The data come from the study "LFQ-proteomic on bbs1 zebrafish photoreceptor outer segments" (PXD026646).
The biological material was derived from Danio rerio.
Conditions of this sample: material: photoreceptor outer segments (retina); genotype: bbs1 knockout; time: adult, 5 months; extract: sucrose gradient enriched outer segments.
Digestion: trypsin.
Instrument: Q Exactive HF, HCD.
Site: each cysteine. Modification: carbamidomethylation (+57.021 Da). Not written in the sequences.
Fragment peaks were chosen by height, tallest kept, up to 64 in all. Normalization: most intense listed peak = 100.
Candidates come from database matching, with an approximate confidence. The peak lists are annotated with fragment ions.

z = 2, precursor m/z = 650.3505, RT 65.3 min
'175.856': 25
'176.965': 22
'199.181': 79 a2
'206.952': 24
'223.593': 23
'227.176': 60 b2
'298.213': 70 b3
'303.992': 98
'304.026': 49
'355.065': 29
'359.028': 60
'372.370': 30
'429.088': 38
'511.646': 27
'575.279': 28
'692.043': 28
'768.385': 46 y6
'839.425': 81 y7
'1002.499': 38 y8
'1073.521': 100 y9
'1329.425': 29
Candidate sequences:
1) LLAYATYSIER 0.90
Calculated mass: 1298.6871 Da
From protein: MICOS complex subunit MIC60 (immt, Q6PFS4)
Position in protein: 691-701
Taxon: Danio rerio
Neutral mass: 1298.686 Da